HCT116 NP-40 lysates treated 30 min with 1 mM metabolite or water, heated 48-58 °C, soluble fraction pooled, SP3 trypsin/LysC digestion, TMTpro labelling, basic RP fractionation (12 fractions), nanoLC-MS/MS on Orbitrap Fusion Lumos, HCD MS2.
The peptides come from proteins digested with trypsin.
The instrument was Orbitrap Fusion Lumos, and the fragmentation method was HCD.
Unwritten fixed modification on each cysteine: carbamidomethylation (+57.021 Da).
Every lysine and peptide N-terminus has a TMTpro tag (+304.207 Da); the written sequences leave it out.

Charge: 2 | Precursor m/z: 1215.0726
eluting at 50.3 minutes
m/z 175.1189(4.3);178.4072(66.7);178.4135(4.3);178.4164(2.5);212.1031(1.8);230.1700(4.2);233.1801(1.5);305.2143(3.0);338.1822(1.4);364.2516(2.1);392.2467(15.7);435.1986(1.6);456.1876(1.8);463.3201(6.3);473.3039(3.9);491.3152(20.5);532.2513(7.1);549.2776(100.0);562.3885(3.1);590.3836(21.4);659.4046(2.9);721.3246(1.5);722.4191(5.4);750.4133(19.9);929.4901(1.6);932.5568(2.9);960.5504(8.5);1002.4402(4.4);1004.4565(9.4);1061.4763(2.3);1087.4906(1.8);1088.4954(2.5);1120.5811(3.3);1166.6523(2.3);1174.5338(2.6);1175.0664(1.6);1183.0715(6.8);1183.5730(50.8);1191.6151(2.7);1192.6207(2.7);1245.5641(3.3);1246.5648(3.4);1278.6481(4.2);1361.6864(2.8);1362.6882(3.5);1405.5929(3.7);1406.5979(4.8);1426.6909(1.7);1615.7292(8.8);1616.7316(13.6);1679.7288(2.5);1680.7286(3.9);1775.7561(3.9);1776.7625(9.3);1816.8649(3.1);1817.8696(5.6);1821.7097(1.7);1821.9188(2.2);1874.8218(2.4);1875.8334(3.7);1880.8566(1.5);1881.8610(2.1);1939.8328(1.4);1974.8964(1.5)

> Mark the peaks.
y1 175.12
int PN 212.10
whole tag 305.21
y2 338.18
a1 364.25
b1 392.25
y3-NH3 435.20
int PWGD 456.19
a2 463.32
b2-H2O 473.30
b2 491.32
y4-NH3 532.25
y4 549.28
a3 562.39
b3 590.38
y6 721.32
a4 722.42
b4 750.41
a6 932.56
b6 960.55
y8 1004.46
y9-CH4SO 1087.49
b7 1120.58
y10-CH4SO 1174.53
prec-CH4SO^2 1183.07
b8 1191.62
b8 isotope 1192.62
y11-CH4SO 1245.56
y11-CH4SO isotope 1246.56
b9 1278.65
b10-CH4SO 1361.69
b10-CH4SO isotope 1362.69
y12-CH4SO 1405.59
y12-CH4SO isotope 1406.60
y14-CH4SO 1615.73
y14-CH4SO isotope 1616.73
y14 1679.73
y14 isotope 1680.73
y15-CH4SO 1775.76
b14-CH4SO 1816.86
b14-CH4SO isotope 1817.87
y16-CH4SO 1874.82
y16-CH4SO isotope 1875.83
b14 1880.86
b14 isotope 1881.86

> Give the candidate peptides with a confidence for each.
SVVCPICASM[+15.9949]PWGDPNYR
ID confidence: confident, 99%
Close rivals: n/a

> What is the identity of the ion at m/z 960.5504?
The peak at m/z 960.5504 is assigned to b6, which represents the first 6 residues (SVVCPI), charge 1+.